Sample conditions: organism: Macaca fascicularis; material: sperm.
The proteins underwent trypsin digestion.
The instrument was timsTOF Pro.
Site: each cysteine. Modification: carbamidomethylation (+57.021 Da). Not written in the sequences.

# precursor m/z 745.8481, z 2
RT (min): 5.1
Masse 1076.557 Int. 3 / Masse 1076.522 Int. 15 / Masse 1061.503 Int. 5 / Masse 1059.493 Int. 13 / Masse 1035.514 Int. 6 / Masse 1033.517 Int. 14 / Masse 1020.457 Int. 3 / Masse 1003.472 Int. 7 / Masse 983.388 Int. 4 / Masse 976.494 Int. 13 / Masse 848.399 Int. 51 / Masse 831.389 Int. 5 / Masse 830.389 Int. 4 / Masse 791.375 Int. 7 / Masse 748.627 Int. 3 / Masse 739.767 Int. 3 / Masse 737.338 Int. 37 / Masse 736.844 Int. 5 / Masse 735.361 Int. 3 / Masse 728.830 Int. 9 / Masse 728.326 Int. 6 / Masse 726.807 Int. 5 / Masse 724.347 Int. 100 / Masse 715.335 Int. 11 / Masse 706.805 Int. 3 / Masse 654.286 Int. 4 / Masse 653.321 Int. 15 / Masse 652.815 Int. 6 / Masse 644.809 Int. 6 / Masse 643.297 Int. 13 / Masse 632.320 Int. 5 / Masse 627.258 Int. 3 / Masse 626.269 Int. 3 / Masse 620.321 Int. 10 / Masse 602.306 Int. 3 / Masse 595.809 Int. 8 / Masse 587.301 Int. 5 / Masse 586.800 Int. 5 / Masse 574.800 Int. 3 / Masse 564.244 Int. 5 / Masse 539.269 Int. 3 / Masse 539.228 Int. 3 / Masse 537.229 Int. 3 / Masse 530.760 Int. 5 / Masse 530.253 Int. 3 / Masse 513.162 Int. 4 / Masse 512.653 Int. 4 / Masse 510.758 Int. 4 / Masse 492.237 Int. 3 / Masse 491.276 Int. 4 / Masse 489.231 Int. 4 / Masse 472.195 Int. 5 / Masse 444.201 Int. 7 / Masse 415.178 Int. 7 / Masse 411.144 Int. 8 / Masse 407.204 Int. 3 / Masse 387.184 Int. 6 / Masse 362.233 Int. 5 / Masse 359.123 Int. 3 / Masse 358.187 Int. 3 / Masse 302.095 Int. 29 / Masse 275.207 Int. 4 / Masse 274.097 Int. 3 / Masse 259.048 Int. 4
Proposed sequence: ADDLGK[Carbamyl]GGNEESKK (good)
Modifications: carbamylation on K6
Formula: C59H99N19O26
Error: -12.9 ppm
Bonds covered: 10 of 13
Observed mass: 1489.682 Da
Order taken from the database: A1-D2, G8-N9
Peak assignments:
Masse 1076.557 Int. 3 unassigned / Masse 1076.522 Int. 15 y10 / Masse 1061.503 Int. 5 unassigned / Masse 1059.493 Int. 13 y10-NH3 / Masse 1035.514 Int. 6 unassigned / Masse 1033.517 Int. 14 unassigned / Masse 1020.457 Int. 3 unassigned / Masse 1003.472 Int. 7 unassigned / Masse 983.388 Int. 4 b10-NH3 / Masse 976.494 Int. 13 unassigned / Masse 848.399 Int. 51 y8 / Masse 831.389 Int. 5 y8-NH3 / Masse 830.389 Int. 4 y8-H2O / Masse 791.375 Int. 7 y7 / Masse 748.627 Int. 3 unassigned / Masse 739.767 Int. 3 unassigned / Masse 737.338 Int. 37 parent-NH3++ / Masse 736.844 Int. 5 parent-H2O++ / Masse 735.361 Int. 3 unassigned / Masse 728.830 Int. 9 unassigned / Masse 728.326 Int. 6 unassigned / Masse 726.807 Int. 5 unassigned / Masse 724.347 Int. 100 unassigned / Masse 715.335 Int. 11 unassigned / Masse 706.805 Int. 3 unassigned / Masse 654.286 Int. 4 unassigned / Masse 653.321 Int. 15 unassigned / Masse 652.815 Int. 6 y12++ / Masse 644.809 Int. 6 unassigned / Masse 643.297 Int. 13 b6 / Masse 632.320 Int. 5 unassigned / Masse 627.258 Int. 3 unassigned / Masse 626.269 Int. 3 b6-NH3 / Masse 620.321 Int. 10 y5 / Masse 602.306 Int. 3 y5-H2O / Masse 595.809 Int. 8 unassigned / Masse 587.301 Int. 5 y11-NH3++ M+1 / Masse 586.800 Int. 5 y11-NH3++ / Masse 574.800 Int. 3 unassigned / Masse 564.244 Int. 5 unassigned / Masse 539.269 Int. 3 unassigned / Masse 539.228 Int. 3 unassigned / Masse 537.229 Int. 3 unassigned / Masse 530.760 Int. 5 unassigned / Masse 530.253 Int. 3 y10-NH3++ / Masse 513.162 Int. 4 unassigned / Masse 512.653 Int. 4 unassigned / Masse 510.758 Int. 4 unassigned / Masse 492.237 Int. 3 unassigned / Masse 491.276 Int. 4 y4 / Masse 489.231 Int. 4 unassigned / Masse 472.195 Int. 5 b5 / Masse 444.201 Int. 7 a5 / Masse 415.178 Int. 7 b4 / Masse 411.144 Int. 8 unassigned / Masse 407.204 Int. 3 unassigned / Masse 387.184 Int. 6 y7-H2O++ / Masse 362.233 Int. 5 y3 / Masse 359.123 Int. 3 unassigned / Masse 358.187 Int. 3 unassigned / Masse 302.095 Int. 29 b3 / Masse 275.207 Int. 4 y2 / Masse 274.097 Int. 3 a3 / Masse 259.048 Int. 4 unassigned